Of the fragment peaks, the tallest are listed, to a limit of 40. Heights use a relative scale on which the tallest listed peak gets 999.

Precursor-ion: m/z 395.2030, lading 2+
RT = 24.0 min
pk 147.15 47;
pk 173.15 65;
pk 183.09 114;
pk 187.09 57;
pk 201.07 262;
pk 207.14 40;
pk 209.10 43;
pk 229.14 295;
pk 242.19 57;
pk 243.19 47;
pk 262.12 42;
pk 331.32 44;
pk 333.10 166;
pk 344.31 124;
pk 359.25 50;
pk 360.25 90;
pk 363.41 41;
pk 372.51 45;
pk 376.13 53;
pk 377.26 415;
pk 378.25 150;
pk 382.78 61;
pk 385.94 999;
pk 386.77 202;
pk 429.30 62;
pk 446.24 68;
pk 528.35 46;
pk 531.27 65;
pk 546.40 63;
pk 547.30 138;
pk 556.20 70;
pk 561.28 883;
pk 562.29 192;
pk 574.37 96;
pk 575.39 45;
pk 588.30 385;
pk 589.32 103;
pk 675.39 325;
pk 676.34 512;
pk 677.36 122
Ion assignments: parent-H2O²⁺ = 385.94, y5 = 561.28, b2 = 229.14, a2 = 201.07, y5 isotope = 562.29, y3 = 333.10, b3 = 344.31, y4 = 446.24, y1 = 147.15, b5 = 528.35, y2 = 262.12
Peptide call: VEDLADK
Probability: 98%
Formula: C33H56N8O14 | Monoisotopic mass: 788.3916 Da | Share of listed intensity explained: 47% | Bond coverage: 5 of 6 | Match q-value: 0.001

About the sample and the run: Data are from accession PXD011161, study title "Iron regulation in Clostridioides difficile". Organism(s): Clostridioides difficile 050-P50-2011. Sample conditions: material: cells (cytoplasmic proteome); genotype: wild type; treatment: high iron; dose: 15 µM iron; time: exponential growth phase; medium: Clostridium difficile minimal medium (CDMM). Proteolytic enzyme: trypsin. How were the spectra acquired? On LTQ Orbitrap Elite, using CID. Fragment m/z values are accurate only to about 0.5.